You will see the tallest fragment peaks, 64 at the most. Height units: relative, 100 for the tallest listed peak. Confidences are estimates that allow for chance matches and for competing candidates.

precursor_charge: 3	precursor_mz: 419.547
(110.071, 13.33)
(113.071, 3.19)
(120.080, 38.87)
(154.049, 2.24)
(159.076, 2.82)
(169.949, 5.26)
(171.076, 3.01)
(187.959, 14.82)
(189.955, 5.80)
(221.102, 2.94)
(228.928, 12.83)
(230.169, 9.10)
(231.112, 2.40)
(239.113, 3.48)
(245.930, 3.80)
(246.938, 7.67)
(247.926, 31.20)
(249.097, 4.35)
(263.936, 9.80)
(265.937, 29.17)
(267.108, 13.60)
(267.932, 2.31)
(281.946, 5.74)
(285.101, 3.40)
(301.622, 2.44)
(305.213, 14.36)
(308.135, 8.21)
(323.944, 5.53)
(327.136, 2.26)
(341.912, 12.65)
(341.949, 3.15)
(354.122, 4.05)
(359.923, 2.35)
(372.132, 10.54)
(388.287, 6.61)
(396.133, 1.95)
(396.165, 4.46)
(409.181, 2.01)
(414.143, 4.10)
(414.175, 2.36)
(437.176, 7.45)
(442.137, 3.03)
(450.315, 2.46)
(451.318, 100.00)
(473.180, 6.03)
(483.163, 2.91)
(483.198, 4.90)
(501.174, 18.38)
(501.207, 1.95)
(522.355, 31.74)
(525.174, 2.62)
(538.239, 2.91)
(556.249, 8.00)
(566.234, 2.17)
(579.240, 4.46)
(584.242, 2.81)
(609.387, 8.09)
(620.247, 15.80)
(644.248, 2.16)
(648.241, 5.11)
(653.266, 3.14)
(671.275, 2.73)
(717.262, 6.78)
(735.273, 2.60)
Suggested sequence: SM[Oxidation]HEFSAK[TMTpro] (favoured) / SMH[Oxidation]EFSAK[TMTpro] (outside chance)
Same sequence; the site is what is uncertain.
Peak labels (best match): 451.318 y1, 522.355 y2, 609.387 y3, 372.132 b3, 501.174 b4, 648.241 b5, 735.273 b6, 171.076 b2-CH4SO, 308.135 b3-CH4SO, 354.122 b3-H2O, 437.176 b4-CH4SO, 483.163 b4-H2O, 584.242 b5-CH4SO, 671.275 b6-CH4SO, 717.262 b6-H2O, 473.180 a4, 620.247 a5, 159.076 int. SA, 239.113 int. HE-CO, 249.097 int. HE-H2O, 267.108 int. HE, 285.101 int. M[Oxidation]H, 396.133 int. M[Oxidation]HE-H2O, 396.165 int. HEF-H2O, 414.143 int. M[Oxidation]HE, 414.175 int. HEF, 501.207 int. HEFS, 110.071 imm H, 120.080 imm F, 305.213 cleaved tag

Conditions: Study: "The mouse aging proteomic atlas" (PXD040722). The biological material was derived from Mus musculus. Experimental condition: strain: C57BL/6J; genotype: wild type; mixed in run: ages 6, 15, 24 and 30 months. Proteins were cut into peptides with trypsin. Spectrometer: Orbitrap Fusion Lumos.